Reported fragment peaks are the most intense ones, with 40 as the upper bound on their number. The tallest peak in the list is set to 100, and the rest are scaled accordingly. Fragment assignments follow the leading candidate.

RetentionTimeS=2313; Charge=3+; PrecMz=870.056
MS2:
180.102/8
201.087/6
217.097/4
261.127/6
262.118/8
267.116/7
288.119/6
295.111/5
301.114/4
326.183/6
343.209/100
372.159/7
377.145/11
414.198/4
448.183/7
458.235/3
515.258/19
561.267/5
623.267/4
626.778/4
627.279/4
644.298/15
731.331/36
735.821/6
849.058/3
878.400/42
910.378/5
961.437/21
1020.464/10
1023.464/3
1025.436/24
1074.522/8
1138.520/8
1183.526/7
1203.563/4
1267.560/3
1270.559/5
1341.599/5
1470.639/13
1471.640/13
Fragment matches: 343.21: y3, 458.24: y4, 515.26: y5, 644.30: y6, 731.33: y7, 878.40: y8, 1025.44: y9, 1138.52: y10, 1267.56: y11, 262.12: b2, 377.15: b3, 448.18: b4, 561.27: b5, 1020.46: b9, 1183.53: b10, 1270.56: b11, 1341.60: b12, 1470.64: b13, 735.82: b13^2, 326.18: y3-17, 627.28: y6-17, 961.44: y9-64, 1074.52: y10-64, 1203.56: y11-64, 626.78: b11-18^2, 201.09: internal AE, 261.13: internal IM[Oxidation], 267.12: internal M[Oxidation]F-28, 288.12: internal SAE, 295.11: internal M[Oxidation]F, 301.11: internal NDA, 414.20: internal NDAL, 1471.64: b13+i
Top hit: FNDALKDTDYSAEIM[Oxidation]FSQ[Deamidated]GDPAR
Confidence in the match: 99%
PTMs: oxidation on M15 and deamidation on Q18 | Formula: C112H166N28O42S | Share of listed intensity explained: 93% | Bonds covered: 16 of 22 | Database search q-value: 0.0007 | Species: Coprothermobacter proteolyticus | Order taken from the database: F1-N2, K6-D9, P21-R23

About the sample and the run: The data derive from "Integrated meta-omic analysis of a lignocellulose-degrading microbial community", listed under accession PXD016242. Conditions of this sample: organism: SEM1b microbial consortium (Ruminiclostridium thermocellum, Coprothermobacter proteolyticus, Methanothermobacter thermautotrophicus and others); material: cells from culture; medium: spruce cellulose medium; time: 23 h. The proteins were cleaved with trypsin. Spectra were acquired by HCD fragmentation; the instrument was Q Exactive.